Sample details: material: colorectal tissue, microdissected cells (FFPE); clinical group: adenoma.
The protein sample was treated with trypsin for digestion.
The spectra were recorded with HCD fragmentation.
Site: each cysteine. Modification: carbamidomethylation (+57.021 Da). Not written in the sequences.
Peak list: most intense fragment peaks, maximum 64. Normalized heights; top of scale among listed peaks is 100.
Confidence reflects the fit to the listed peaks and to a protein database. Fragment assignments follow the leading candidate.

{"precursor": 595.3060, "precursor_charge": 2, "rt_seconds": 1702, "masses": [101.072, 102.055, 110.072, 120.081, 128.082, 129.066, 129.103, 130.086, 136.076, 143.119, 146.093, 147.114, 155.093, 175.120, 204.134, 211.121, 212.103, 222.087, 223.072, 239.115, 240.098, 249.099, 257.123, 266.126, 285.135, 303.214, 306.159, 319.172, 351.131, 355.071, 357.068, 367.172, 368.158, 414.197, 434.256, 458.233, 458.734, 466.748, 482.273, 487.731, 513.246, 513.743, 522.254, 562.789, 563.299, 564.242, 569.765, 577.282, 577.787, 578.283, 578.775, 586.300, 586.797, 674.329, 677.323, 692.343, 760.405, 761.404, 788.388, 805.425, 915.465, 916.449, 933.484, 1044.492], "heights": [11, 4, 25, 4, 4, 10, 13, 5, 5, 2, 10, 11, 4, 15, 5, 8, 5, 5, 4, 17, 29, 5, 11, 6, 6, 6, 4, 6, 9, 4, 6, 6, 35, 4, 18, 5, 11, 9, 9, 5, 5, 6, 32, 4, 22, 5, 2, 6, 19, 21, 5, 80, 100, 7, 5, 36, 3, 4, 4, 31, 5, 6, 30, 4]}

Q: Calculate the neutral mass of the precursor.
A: 1188.597 Da; that is (m/z − 1.00728) times 2.

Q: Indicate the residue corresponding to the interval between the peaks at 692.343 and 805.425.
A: The interval measures 113.082 and matches leucine or isoleucine (L/I), residue mass 113.084.

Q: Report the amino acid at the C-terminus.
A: Lysine, written K.

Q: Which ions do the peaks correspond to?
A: [(586.797, "prec-NH3++"), (586.300, "prec-H2O++"), (692.343, "y5"), (368.158, "b3-NH3"), (522.254, "b8++"), (805.425, "y6"), (933.484, "y7"), (240.098, "b2-NH3"), (563.299, "y4"), (434.256, "y3"), (239.115, "b2-H2O"), (129.103, "y1-H2O"), (257.123, "b2"), (101.072, "a1"), (147.114, "y1"), (458.734, "y7-NH3++"), (674.329, "y5-H2O"), (303.214, "y2"), (513.743, "b8-NH3++"), (367.172, "b3-H2O"), (513.246, "b8-H2O++"), (130.086, "y1-NH3"), (915.465, "y7-H2O"), (102.055, "E immonium")]

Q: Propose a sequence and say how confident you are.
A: {"QQQLEEMRK": "99%"}

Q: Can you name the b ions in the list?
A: b2 and b8.

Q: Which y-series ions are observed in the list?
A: y1, y2, y3, y4, y5, y6 and y7.

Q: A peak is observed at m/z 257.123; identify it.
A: mz=257.123; ion=b2; description=the first 2 residues (QQ), charge 1+